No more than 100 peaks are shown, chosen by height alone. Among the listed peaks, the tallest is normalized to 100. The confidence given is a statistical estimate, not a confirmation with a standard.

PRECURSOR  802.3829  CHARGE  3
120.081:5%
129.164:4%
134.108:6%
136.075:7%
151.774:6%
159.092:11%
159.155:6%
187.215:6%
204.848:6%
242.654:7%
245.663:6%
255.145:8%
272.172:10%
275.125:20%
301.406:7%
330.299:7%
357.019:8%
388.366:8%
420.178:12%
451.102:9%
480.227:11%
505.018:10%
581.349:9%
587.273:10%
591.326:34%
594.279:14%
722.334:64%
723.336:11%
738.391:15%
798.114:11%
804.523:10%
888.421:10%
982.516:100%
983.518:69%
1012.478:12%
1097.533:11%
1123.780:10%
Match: HHYGVQPSATTEDPFFGVYPR
Reliability: 90%
Alternative assignments: none in contention
Mods: none | Formula: C111H153N29O32 | Monoisotopic mass: 2404.1236 Da | Explained intensity: 69% | Bonds covered: 8 of 20 | Source protein: Uncharacterized protein (THSYN_28855, A0A2K8UG91) | Precursor neutral mass: 2404.127 Da | Stretches of unproven order: Y3-V5, P7-E12, P14-F15, G17-Y19, P20-R21
Fragment assignments: 120.081 [F immonium], 136.075 [Y immonium], 255.145 [y2-17], 272.172 [y2], 275.125 [b2], 420.178 [b3-18], 480.227 [b9-18^2], 591.326 [y5], 594.279 [b5], 722.334 [b6], 723.336 [b6+i], 738.391 [y6], 982.516 [y8], 983.518 [y8+i], 1097.533 [y9]

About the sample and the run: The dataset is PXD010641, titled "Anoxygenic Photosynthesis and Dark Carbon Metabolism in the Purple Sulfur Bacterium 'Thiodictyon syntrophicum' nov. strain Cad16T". Organism: Candidatus Thiodictyon syntrophicum str. Cad16. Digested with trypsin. Setup: Q Exactive, HCD.